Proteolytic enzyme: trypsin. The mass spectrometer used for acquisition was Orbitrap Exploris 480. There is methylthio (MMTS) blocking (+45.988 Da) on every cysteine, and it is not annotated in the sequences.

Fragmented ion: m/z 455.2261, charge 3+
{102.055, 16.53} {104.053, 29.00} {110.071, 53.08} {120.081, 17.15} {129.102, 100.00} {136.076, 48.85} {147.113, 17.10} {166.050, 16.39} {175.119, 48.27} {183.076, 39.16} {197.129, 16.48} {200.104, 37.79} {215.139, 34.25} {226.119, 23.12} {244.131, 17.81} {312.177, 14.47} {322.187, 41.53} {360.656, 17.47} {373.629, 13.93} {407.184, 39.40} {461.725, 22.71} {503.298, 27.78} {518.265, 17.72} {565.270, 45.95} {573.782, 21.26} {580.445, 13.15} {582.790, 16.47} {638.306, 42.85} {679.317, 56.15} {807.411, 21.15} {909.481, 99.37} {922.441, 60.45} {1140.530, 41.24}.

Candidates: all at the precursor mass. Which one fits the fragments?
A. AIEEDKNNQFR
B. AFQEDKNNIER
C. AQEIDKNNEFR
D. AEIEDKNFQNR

Selected: C, AQEIDKNNEFR. The b and y ion matches total 2 for A, 1 for B, 11 for C and 1 for D.

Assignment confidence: 0.99
Ion assignments: y_1 (175.119), y_2 (322.187), y_3^2+ (226.119), y_4 (565.270), y_5 (679.317), y_6 (807.411), y_7 (922.441), y_7^2+ (461.725), y_8^2+ (518.265), y_9^2+ (582.790), b_2 (200.104), y_9-18^2+ (573.782), y_10-17^2+ (638.306), b_2-17 (183.076), internal DK (244.131), immonium E (102.055), immonium F (120.081)